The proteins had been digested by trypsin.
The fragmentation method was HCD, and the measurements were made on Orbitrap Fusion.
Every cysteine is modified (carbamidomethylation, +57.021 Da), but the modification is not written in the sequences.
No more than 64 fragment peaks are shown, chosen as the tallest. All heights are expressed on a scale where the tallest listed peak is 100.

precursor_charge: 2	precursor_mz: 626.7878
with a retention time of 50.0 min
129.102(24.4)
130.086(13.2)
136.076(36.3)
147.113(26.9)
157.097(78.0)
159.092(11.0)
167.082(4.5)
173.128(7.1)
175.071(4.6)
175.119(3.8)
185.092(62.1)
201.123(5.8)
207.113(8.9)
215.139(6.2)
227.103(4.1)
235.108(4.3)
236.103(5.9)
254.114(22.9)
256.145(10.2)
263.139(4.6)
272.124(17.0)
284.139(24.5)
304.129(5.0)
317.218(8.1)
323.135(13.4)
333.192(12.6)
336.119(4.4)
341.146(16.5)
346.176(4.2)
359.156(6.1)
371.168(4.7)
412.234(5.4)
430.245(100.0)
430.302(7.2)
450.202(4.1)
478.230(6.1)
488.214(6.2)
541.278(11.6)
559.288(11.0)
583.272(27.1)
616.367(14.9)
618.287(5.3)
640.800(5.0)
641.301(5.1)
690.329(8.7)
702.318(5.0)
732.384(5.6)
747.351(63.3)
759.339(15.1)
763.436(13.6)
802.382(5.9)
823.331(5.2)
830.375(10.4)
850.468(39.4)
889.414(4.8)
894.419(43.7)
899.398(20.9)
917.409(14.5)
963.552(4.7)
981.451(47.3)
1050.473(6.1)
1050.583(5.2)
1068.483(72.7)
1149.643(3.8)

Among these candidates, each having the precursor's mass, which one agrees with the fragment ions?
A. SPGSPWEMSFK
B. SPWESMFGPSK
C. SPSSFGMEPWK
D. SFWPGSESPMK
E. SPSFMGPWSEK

Which one? C, SPSSFGMEPWK. b and y ions matched to peaks: 5 for A, 5 for B, 14 for C, 3 for D and 6 for E.

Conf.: confident, 99%
Assignments: [(147.113, "y(1)"), (333.192, "y(2)"), (430.245, "y(3)"), (559.288, "y(4)"), (690.329, "y(5)"), (747.351, "y(6)"), (894.419, "y(7)"), (981.451, "y(8)"), (1068.483, "y(9)"), (583.272, "y(10)++"), (185.092, "b(2)"), (272.124, "b(3)"), (359.156, "b(4)"), (823.331, "b(8)"), (129.102, "y(1)-H2O"), (130.086, "y(1)-NH3"), (412.234, "y(3)-H2O"), (541.278, "y(4)-H2O"), (1050.473, "y(9)-H2O"), (167.082, "b(2)-H2O"), (254.114, "b(3)-H2O"), (341.146, "b(4)-H2O"), (488.214, "b(5)-H2O"), (157.097, "a(2)"), (175.071, "internal SS"), (207.113, "internal SF-CO"), (227.103, "internal EP"), (235.108, "internal SF"), (256.145, "internal PW-CO"), (284.139, "internal PW"), (159.092, "immonium W")]
Probable co-eluting peptide: NRGEASSGASISFGEIGLK, 3+, precursor 627.32. Ions: y(3) 317.218, y(4) 430.302, y(6) 616.367, b(7) 702.318, b(8) 759.339, y(7) 763.436, b(9) 830.375, y(8) 850.468, b(10) 917.409, y(9) 963.552, y(10) 1050.583